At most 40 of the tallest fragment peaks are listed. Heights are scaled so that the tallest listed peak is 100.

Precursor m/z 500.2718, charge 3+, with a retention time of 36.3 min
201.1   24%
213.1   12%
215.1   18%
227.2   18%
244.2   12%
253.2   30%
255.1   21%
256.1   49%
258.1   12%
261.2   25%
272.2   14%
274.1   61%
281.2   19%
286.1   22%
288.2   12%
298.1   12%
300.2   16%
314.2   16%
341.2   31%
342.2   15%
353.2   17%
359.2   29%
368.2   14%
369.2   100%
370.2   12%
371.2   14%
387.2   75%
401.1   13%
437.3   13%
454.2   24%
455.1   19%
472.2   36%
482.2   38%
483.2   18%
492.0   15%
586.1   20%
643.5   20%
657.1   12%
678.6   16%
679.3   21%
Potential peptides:
1. AAADGTFHAGIILNK, probability 90%
Modified residues: none | Theoretical neutral mass: 1497.7940 Da | Protein: Bacillopeptidase F (bpr, P16397) | Residues: 1199-1213 | Observed mass: 1497.794 Da
Peak assignments: 261.2 -> y2; 368.2 -> b5-18; 586.1 -> y11(2+); 643.5 -> y12(2+)

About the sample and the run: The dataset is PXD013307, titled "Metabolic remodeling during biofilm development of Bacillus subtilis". Material from Bacillus subtilis subsp. subtilis NCIB 3610 = ATCC 6051 = DSM 10 was analysed. Recorded for this sample: strain: NCIB 3610; material: pellicle biofilm cells; time: 32 h. Proteins were subjected to digestion with trypsin. Fragmentation was carried out by HCD. MS2 resolution: low (0.5 m/z tolerance).